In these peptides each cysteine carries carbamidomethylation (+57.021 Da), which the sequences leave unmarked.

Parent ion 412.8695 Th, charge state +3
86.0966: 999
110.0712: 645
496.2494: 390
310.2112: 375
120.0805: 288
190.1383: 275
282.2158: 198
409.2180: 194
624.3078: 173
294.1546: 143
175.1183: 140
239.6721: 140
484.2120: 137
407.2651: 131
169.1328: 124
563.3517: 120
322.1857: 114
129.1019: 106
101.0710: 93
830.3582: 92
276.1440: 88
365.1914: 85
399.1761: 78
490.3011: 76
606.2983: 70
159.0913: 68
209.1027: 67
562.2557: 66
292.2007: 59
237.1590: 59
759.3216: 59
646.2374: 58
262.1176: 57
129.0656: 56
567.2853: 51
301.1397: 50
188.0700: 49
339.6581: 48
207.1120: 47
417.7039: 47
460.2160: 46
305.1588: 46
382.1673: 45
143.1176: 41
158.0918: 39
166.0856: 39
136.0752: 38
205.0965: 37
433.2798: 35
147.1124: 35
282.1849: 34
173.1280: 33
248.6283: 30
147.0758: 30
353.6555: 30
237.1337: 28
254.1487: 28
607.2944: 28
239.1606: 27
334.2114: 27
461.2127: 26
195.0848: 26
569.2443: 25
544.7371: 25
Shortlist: {"LGVHALSCHGW": "98%"}
PTMs: only the fixed ones
Error: -0.2 ppm
Matched intensity: 42%
Cleavages seen: 8 of 10
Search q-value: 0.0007
Measured neutral mass: 1235.587 Da
Order not fixed by the main ion series: G2-V3, S7-C8
Annotated peaks:
L/I immonium 86.10
H immonium 110.07
a2 143.12
W immonium 159.09
y1 205.10
y2 262.12
int. GVH 294.15
int. HAL 322.19
int. GVHA 365.19
y3 399.18
int. HALS 409.22
y8++ 484.21
y10++ 562.26
y5 646.24
y6 759.32
y7 830.36

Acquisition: Experimental condition: material: liver. Protease: trypsin. Fragmentation was done with HCD.